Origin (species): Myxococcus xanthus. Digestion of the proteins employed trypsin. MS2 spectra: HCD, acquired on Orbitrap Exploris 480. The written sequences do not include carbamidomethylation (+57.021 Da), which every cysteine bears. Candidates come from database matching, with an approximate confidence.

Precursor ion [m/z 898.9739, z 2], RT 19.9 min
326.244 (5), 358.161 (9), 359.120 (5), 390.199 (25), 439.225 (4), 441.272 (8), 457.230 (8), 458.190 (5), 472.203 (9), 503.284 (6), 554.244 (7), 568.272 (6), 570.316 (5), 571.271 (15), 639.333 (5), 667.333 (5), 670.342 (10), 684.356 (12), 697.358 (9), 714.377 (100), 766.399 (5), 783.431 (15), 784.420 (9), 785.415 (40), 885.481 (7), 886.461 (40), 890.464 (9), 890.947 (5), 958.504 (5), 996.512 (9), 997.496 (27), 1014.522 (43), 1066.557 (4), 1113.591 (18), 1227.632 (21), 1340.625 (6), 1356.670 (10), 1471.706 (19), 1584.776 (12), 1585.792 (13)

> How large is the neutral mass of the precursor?
1795.933 Da, from (m/z − 1.00728) × 2.

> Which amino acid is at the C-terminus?
Lysine, i.e. K.

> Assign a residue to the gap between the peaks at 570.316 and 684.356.
A gap of 114.040 fits asparagine (N), residue mass 114.043.

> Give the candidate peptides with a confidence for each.
IVLDENVQTAPNINEK
Estimated confidence: confident

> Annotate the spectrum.
390.199: y(3), 503.284: y(4), 714.377: y(6), 785.415: y(7), 886.461: y(8), 1014.522: y(9), 1113.591: y(10), 1227.632: y(11), 1356.670: y(12), 1471.706: y(13), 1584.776: y(14), 326.244: b(3), 441.272: b(4), 570.316: b(5), 684.356: b(6), 783.431: b(7), 697.358: y(6)-17, 996.512: y(9)-18, 997.496: y(9)-17, 667.333: b(6)-17, 766.399: b(7)-17, 890.464: prec-17^2, 358.161: int(LDE), 359.120: int(DEN), 457.230: int(VLDE), 458.190: int(DENV), 472.203: int(LDEN), 568.272: int(PNINE), 1585.792: y(14) iso1

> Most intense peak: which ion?
It is y(6) at m/z 714.377: the last 6 residues (PNINEK), charge 1+.